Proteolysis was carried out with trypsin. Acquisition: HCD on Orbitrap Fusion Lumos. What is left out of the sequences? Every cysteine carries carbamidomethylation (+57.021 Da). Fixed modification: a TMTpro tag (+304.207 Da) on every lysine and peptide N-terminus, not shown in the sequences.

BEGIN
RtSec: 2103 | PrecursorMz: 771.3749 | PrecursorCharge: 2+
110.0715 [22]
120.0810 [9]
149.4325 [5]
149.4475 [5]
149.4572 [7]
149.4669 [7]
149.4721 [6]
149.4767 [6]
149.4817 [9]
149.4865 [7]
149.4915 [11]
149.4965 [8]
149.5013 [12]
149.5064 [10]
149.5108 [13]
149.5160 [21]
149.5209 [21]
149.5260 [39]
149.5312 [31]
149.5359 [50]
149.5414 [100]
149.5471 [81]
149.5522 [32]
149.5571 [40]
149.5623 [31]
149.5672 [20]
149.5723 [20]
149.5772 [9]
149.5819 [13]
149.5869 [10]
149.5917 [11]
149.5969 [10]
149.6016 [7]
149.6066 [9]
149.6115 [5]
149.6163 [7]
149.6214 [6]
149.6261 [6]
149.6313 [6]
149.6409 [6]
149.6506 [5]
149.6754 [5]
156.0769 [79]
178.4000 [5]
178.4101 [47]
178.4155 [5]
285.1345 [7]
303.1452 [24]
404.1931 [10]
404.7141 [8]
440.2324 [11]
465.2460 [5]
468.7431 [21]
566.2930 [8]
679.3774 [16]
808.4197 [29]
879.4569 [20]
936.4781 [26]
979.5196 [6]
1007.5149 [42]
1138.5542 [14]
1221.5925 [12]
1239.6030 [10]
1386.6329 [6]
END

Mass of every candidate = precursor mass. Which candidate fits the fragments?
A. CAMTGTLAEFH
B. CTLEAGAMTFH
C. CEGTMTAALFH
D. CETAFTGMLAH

Selected: B, CTLEAGAMTFH. Looking at matched b and y ions, we get 4 for A, 12 for B, 4 for C and 2 for D.

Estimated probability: 0.99
Peak annotations: y1 at 156.08, b7 at 1007.51, b4 at 808.42, b6 at 936.48, y2 at 303.15, immonium H at 110.07, b5 at 879.46, b3 at 679.38, b8 at 1138.55, b9-H2O at 1221.59, b9 at 1239.60, y3 at 404.19, immonium F at 120.08, b2 at 566.29, y2-H2O at 285.13, a7 at 979.52, b1 at 465.25